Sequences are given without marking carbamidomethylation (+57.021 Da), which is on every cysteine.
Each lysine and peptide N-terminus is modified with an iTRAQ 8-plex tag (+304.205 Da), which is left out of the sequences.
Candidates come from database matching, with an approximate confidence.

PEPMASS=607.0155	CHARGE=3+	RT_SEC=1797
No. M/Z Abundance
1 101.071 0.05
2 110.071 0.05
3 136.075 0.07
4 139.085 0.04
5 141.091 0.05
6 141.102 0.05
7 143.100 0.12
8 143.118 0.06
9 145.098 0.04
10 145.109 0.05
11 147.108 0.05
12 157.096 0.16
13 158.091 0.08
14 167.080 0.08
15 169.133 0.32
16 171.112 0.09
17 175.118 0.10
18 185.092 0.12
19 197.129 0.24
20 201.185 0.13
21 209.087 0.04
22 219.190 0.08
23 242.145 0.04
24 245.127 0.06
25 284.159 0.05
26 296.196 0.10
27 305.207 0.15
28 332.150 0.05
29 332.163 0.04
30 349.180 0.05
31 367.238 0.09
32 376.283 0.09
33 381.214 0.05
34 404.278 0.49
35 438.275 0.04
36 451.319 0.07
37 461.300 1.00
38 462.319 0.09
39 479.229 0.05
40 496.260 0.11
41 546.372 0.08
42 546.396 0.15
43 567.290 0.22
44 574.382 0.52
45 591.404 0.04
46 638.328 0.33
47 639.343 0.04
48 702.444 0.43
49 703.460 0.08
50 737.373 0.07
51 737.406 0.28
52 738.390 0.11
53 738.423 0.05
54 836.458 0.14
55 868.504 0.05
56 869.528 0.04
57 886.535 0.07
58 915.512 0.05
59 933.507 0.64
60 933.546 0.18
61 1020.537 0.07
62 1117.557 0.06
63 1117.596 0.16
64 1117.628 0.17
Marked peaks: Imm-Q at 101.071 | GI-28 internal at 143.118 | PS-28 internal at 157.096 | y1-17 at 158.091 | PS-18 internal at 167.080 | PV-28 internal at 169.133 | GI internal at 171.112 | y1 at 175.118 | PS internal at 185.092 | PV internal at 197.129 | y2-17 at 245.127 | SPV internal at 284.159 | PVV internal at 296.196 | y3-17 at 332.163 | y3 at 349.180 | a1 at 376.283 | PSPV internal at 381.214 | b1 at 404.278 | b2 at 461.300 | y4-17 at 479.229 | y4 at 496.260 | a3 at 546.396 | y5 at 567.290 | b3 at 574.382 | y6 at 638.328 | b4 at 702.444 | y7 at 737.406 | y8 at 836.458 | b6-18 at 868.504 | b6 at 886.535 | y9-18 at 915.512 | y9 at 933.507 | y10 at 1020.537 | y11 at 1117.596
Proposed sequence: VGIQPSPVVAAFSSR (99%)
Calculated mass: 1818.0306 Da; Error: -3.3 ppm; Share of listed intensity explained: 75%; Backbone bonds with an ion: 13 of 14; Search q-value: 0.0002; Measured neutral mass: 1818.025 Da

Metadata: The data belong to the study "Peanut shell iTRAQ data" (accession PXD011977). Organism: Arachis hypogaea. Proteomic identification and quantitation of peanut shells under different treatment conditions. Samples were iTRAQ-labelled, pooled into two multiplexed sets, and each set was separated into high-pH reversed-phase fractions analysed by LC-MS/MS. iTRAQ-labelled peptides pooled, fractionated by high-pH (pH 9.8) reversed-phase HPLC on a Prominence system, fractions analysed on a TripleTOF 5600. Proteolysis was carried out with trypsin. Instrument used: TripleTOF 5600.